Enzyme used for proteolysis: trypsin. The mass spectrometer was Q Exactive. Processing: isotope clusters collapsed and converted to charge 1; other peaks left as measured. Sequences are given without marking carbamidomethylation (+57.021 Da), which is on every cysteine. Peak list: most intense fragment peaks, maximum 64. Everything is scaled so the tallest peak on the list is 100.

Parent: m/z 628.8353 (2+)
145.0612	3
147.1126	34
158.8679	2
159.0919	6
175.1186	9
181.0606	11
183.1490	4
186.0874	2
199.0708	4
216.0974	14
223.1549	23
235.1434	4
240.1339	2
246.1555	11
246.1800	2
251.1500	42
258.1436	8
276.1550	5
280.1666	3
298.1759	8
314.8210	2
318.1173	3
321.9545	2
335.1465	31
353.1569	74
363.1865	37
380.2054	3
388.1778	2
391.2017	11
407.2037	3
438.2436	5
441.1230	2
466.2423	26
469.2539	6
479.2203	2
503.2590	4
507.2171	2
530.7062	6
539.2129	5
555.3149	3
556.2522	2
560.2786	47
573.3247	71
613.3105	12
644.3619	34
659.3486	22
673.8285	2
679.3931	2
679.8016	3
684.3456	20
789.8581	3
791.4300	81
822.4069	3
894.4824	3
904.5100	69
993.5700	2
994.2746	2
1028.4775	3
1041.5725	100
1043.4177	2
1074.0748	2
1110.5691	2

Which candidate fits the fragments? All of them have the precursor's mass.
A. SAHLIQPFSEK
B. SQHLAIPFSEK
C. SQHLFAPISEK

Choice C (SQHLFAPISEK).

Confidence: 0.99
Annotation:
147.1126,y1
199.0708,b2-NH3
216.0974,b2
223.1549,internal HL-CO
251.1500,internal HL
258.1436,y2-H2O
276.1550,y2
280.1666,internal PIS-H2O
298.1759,internal PIS
335.1465,b3-H2O
353.1569,b3
363.1865,y3
391.2017,b7++
438.2436,a4
466.2423,b4
469.2539,internal HLFA
555.3149,y5-H2O
573.3247,y5
613.3105,b5
644.3619,y6
684.3456,b6
791.4300,y7
894.4824,b8
904.5100,y8
1041.5725,y9